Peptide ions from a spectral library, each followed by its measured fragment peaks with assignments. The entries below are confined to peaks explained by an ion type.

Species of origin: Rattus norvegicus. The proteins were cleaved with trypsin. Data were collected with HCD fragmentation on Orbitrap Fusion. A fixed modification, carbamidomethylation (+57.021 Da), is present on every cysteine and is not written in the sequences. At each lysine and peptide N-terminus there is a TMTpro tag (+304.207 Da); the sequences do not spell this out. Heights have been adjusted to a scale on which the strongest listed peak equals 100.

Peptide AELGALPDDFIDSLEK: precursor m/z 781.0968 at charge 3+
120.081 16 immonium F
173.128 3 int. SL-CO
185.092 3 int. PD-CO
201.123 2 int. SL
203.066 2 int. DS
213.087 11 int. PD
229.118 3 int. ID
233.165 4 int. FI-CO
235.108 3 int. DF-CO
243.134 1 int. EL
261.159 2 int. FI
263.102 3 int. DF
298.140 5 int. IDS-H2O
305.214 8 tag ion
316.150 2 int. IDS
326.171 1 int. LPD
328.114 92 int. PDD
348.256 3 a1
376.187 2 int. DFI
376.251 12 b1
378.130 2 int. DDF
441.198 6 int. LPDD
451.320 50 y1
475.182 24 int. PDDF
477.299 2 a2
491.213 1 int. DDFI
505.294 19 b2
562.352 9 y2-H2O
580.362 59 y2
588.266 5 int. PDDFI
590.383 2 a3
618.378 14 b3
657.389 1 b4-H2O
675.399 37 b4
693.446 12 y3
703.293 8 int. PDDFID
718.441 14 a5
728.425 2 b5-H2O
746.436 100 b5
762.467 2 y4-H2O
831.525 10 a6
841.510 2 b6-H2O
859.520 93 b6
877.494 4 y5-H2O
895.505 24 y5
1008.589 4 y6
1071.598 1 b8
1186.626 12 b9
1333.693 3 b10
Reliability: confident, 99%

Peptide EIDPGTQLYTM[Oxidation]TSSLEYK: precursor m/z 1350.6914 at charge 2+
136.076 1 immonium Y
155.081 1 int. PG
230.113 1 int. TQ
238.118 2 int. PGT-H2O
249.090 1 int. TM[Oxidation]
256.129 2 int. PGT
305.214 13 tag ion
384.187 5 int. PGTQ
406.261 7 a1
434.256 38 b1
451.319 25 y1
497.272 4 int. PGTQL
519.346 5 a2
547.340 18 b2
614.383 22 y2
644.358 2 b3-H2O
660.333 2 int. PGTQLY
662.367 100 b3
725.414 3 y3-H2O
743.425 13 y3
816.441 4 b5
856.508 5 y4
899.478 2 b6-H2O
917.490 3 b6
918.490 3 b6 isotope
943.542 5 y5
944.544 6 y5 isotope
1017.553 2 a7
1027.536 2 b7-H2O
1030.572 6 y6
1045.547 4 b7
1131.619 4 y7
1158.631 4 b8
1214.656 3 y8-CH4SO
1215.659 3 y8-CH4SO isotope
1315.707 5 y9-CH4SO
1321.693 3 b9
1379.702 2 y9
1478.767 3 y10-CH4SO
1479.772 3 y10-CH4SO isotope
1975.028 2 y15-CH4SO
Reliability: probable, 90%

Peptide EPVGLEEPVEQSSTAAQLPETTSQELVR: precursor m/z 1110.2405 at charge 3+
169.133 14 int. PV-CO
175.119 13 y1
197.128 11 int. PV
198.087 2 int. QS-H2O
199.107 3 int. EP-CO
200.102 4 int. AQ
214.155 3 int. QL-CO
216.097 3 int. QS
227.102 4 int. EP
229.118 2 int. VE
240.097 8 int. EQ-H2O
242.150 2 int. QL
258.108 5 int. EQ
259.092 4 int. EE
271.139 2 int. AAQ
274.186 2 y2
305.214 7 tag ion
326.170 20 int. EPV
327.129 8 int. EQS-H2O
328.150 4 int. PET
345.140 3 int. EQS
387.271 9 y3
406.261 3 a1
418.192 2 int. TTSQ
429.197 3 int. GLEE
434.256 55 b1
454.229 19 int. PVEQ
455.212 3 int. EEPV
496.276 2 int. PVGLE
516.313 4 y4
541.261 5 int. PVEQS
580.299 3 y10++
580.802 4 y10++ isotope
602.382 5 a3
625.318 5 int. PVGLEE
630.377 23 b3
644.372 2 y5
687.398 21 b4
731.403 4 y6
772.487 5 a5
800.482 19 b5
832.450 6 y7
929.524 23 b6
933.498 11 y8
1030.572 4 a7
1058.567 74 b7
1062.538 3 y9
1142.572 3 y10-NH3
1155.620 3 b8
1159.593 100 y10
1254.687 13 b9
1272.677 17 y11
1383.723 10 b10
1400.735 9 y12
1471.772 11 y13
1511.786 2 b11
1542.807 3 y14
1543.811 5 y14 isotope
Reliability: confident, 99%